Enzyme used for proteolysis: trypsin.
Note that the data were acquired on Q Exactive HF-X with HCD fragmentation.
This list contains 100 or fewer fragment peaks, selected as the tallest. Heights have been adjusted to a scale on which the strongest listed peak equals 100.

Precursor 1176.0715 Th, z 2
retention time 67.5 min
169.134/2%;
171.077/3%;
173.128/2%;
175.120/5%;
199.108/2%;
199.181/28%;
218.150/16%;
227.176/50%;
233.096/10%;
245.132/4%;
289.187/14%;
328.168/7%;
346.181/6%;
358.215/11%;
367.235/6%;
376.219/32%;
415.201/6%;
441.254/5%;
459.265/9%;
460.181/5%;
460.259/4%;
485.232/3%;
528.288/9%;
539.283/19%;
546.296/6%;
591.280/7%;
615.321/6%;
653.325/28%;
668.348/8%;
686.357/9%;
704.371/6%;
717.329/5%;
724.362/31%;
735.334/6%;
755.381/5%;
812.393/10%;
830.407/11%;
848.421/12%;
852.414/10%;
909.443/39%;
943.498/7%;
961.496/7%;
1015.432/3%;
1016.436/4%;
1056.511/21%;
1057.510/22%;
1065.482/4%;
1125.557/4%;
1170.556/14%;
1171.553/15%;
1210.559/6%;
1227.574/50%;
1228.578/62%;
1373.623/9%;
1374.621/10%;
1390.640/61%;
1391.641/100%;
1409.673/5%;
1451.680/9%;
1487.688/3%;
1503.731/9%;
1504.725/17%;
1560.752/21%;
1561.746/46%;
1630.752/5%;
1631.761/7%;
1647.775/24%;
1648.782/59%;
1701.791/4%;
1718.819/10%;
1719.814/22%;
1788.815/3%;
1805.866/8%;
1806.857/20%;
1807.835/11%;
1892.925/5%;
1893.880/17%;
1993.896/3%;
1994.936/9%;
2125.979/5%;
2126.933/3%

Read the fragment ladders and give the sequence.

With m/z 1176.0715 and charge 2+, the precursor has a neutral mass of 2350.128 Da.

Here is the y series, read from the C-terminus and starting from water plus a proton (19.018):
y2 218.150: +199.132 = a mass that would fit A + K
y3 289.187: +71.037 = A
y4 376.219: +87.032 = S
y5 539.283: +163.064 = Y
y6 653.325: +114.042 = N
y7 724.362: +71.037 = A
y8 852.414: +128.052 = Q
y9 909.443: +57.029 = G
y10 1056.511: +147.068 = F
y11 1170.556: +114.045 = N
y12 1227.574: +57.018 = G
y13 1390.640: +163.066 = Y
y14 1503.731: +113.091 = L/I
y15 1560.752: +57.021 = G
y16 1647.775: +87.023 = S
y17 1718.819: +71.044 = A
Spacing between the final y ion and MH+: 632.32 = a stretch of undetermined residues

b ions read from the N-terminal end; the starting point is a proton (1.007):
b2 227.176: +226.169 = tentatively L/I + L/I
b3 358.215: +131.039 = M
b4 459.265: +101.050 = T
b5 546.296: +87.031 = S
b7 704.371: +158.075 = a mass that would fit A + S, or G + T
b9 848.421: +144.050 = a mass that would fit G + S
b10 961.496: +113.075 = L/I

Between the cleavages of b 546.296 and y 1718.819, by the precursor mass: 87.03 = S

Combined: [226.169]MTSSASGLYGNFGQANYSA[199.132]. These steps give only the mass of each gap. L is written for L/I.

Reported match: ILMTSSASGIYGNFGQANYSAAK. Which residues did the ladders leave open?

Gap 226.169 -> IL (226.168)
Gap 199.132 -> AK (199.132)
The peptide's calculated mass is 2350.126 Da.

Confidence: 99%
Labelled peaks:
199.181,a2+
218.150,y2+
227.176,b2+
233.096,MT internal
245.132,LM internal
289.187,y3+
328.168,LMT-H2O internal
346.181,LMT internal
358.215,b3+
376.219,y4+
441.254,b4-H2O+
459.265,b4+
528.288,b5-H2O+
539.283,y5+
546.296,b5+
615.321,b6-H2O+
653.325,y6+
686.357,b7-H2O+
704.371,b7+
724.362,y7+
830.407,b9-H2O+
848.421,b9+
852.414,y8+
909.443,y9+
943.498,b10-H2O+
961.496,b10+
1056.511,y10+
1057.510,y10+ M+1
1170.556,y11+
1171.553,y11+ M+1
1210.559,y12-NH3+
1227.574,y12+
1228.578,y12+ M+1
1373.623,y13-NH3+
1374.621,y13-NH3+ M+1
1390.640,y13+
1391.641,y13+ M+1
1503.731,y14+
1560.752,y15+
1630.752,y16-NH3+
1631.761,y16-NH3+ M+1
1647.775,y16+
1701.791,y17-NH3+
1718.819,y17+
1788.815,y18-NH3+